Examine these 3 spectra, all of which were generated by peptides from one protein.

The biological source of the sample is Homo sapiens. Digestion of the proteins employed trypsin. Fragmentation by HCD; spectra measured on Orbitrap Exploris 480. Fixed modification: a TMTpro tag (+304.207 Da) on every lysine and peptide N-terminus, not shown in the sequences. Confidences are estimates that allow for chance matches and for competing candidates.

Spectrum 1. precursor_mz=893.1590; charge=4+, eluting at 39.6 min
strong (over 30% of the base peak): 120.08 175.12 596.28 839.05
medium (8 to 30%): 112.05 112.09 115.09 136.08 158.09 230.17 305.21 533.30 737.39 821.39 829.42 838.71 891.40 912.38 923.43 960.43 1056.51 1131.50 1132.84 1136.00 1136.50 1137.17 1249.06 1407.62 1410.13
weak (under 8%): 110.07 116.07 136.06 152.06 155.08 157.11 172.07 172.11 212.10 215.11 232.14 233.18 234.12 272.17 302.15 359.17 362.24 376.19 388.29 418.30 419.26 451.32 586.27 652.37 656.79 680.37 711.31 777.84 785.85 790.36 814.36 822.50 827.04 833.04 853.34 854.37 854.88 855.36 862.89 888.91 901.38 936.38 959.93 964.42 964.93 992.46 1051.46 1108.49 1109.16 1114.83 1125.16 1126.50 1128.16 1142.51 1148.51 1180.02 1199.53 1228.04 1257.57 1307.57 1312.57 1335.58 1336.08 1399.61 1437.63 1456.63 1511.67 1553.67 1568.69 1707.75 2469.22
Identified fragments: 175.12 = y1 +R; 232.14 = y2 +G; 376.19 = y4 +GS; 596.28 = y6 +GY; 711.31 = y7 +D; 855.36 = y9 +GS; 912.38 = y10 +G; 785.85 = y16^2; 814.36 = y17^2 +G; 862.89 = y18^2 +P; 891.40 = y19^2 +G; 964.93 = y20^2 +F; 1136.00 = y25^2; 1257.57 = y27^2 +SR; 838.71 = y27^3; 362.24 = b1 +G; 419.26 = b2 +G; 533.30 = b3 +N; 680.37 = b4 +F; 737.39 = b5 +G; 1056.51 = b8 +FGD; 821.39 = b15^2; 923.43 = b17^2 +FG; 157.11 = y1-18; 158.09 = y1-17; 215.11 = y2-17; 302.15 = y3-17; 359.17 = y4-17; 1051.46 = y11-17; 1312.57 = y13-17; 656.79 = y13-17^2; 1399.61 = y14-17; 1456.63 = y15-17; 1553.67 = y16-17; 1707.75 = y18-17; 854.37 = y18-17^2; 1249.06 = y27-17^2; 652.37 = a4; 888.91 = parent-17^4; 155.08 = internal-GP; 172.07 = internal-GN; 212.10 = internal-GPG; 112.09 = imm(R-17); 120.08 = imm(F); 136.08 = imm(Y); 305.21 = tag ion; 839.05 = y27^3+i; 854.88 = y18-17^2+i; 1136.50 = y25^2+i
Top hit: GGNFGFGDSRGGGGNFGPGPGSNFRGGSDGYGSGR
Chance of being right: 99%

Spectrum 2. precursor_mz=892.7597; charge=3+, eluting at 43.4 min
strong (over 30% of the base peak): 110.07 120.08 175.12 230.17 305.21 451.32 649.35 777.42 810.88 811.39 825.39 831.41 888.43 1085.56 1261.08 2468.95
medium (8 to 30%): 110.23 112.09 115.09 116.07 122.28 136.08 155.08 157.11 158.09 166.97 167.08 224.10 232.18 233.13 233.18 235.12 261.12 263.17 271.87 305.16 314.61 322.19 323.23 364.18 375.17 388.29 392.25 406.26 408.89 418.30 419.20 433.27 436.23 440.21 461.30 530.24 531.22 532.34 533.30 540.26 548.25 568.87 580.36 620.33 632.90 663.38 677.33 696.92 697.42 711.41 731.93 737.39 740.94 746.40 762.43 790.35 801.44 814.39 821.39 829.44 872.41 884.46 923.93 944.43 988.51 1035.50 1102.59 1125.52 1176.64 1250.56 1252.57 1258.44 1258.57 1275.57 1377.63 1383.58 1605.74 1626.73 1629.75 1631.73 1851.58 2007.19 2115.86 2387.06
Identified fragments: 175.12 = y1 +R; 322.19 = y2 +F; 436.23 = y3 +N; 677.33 = y6 +PGS; 831.41 = y8 +PG; 888.43 = y9 +G; 1035.50 = y10 +F; 1377.63 = y15; 810.88 = y17^2 +SR; 533.30 = b3 +GGN; 737.39 = b5 +FG; 884.46 = b6 +F; 821.39 = b15^2; 157.11 = y1-18; 158.09 = y1-17; 305.16 = y2-17; 419.20 = y3-17; 814.39 = y8-17; 1125.52 = b9-18; 112.09 = imm(R-17); 120.08 = imm(F); 305.21 = tag ion; 811.39 = y17^2+i
Top hit: GGNFGFGDSRGGGGNFGPGPGSNFR
Chance of being right: 99%

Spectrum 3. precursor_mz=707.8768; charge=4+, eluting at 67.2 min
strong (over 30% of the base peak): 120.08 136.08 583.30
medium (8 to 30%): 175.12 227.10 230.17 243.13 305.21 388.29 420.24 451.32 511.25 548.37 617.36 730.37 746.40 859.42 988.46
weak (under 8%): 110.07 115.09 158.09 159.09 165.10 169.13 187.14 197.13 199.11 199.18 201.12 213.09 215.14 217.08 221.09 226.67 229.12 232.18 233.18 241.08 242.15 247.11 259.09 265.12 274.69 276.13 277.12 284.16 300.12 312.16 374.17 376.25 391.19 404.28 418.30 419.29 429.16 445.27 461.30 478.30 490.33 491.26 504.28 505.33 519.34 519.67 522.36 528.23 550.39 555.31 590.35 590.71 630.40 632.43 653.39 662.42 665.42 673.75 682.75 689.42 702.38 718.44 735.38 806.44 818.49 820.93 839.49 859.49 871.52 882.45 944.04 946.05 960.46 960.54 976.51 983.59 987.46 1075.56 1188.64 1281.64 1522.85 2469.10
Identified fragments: 175.12 = y1 +R; 391.19 = y3 +TD; 504.28 = y4 +I; 617.36 = y5 +I; 746.40 = y6 +E; 859.49 = y7 +I; 960.54 = y8 +T; 1075.56 = y9 +D; 1188.64 = y10 +I; 839.49 = y12^2 +GK; 420.24 = b1 +D; 583.30 = b2 +Y; 730.37 = b3 +F; 859.42 = b4 +E; 988.46 = b5 +E; 820.93 = b8^2 +YGK; 158.09 = y1-17; 374.17 = y3-17; 555.31 = a2; 702.38 = a3; 960.46 = a5; 187.14 = internal-TI-28; 197.13 = internal-TI-18; 201.12 = internal-ID-28; 215.14 = internal-TI; 217.08 = internal-DT; 221.09 = internal-YG; 229.12 = internal-ID; 241.08 = internal-EE-18; 243.13 = internal-IE; 259.09 = internal-EE; 277.12 = internal-FE; 490.33 = internal-GK; 653.39 = internal-YGK; 718.44 = internal-GKID; 120.08 = imm(F); 136.08 = imm(Y); 305.21 = tag ion
Top hit: DYFEEYGKIDTIEIITDR
Chance of being right: 99%

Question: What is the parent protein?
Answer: Heterogeneous nuclear ribonucleoproteins A2/B1 (HNRNPA2B1, P22626).

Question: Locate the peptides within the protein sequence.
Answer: DYFEEYGKIDTIEIITDR (130-147), GGNFGFGDSRGGGGNFGPGPGSNFR (204-228), GGNFGFGDSRGGGGNFGPGPGSNFRGGSDGYGSGR (204-238).

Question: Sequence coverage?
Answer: The peptides include 53 of the 353 residues of the protein (15%).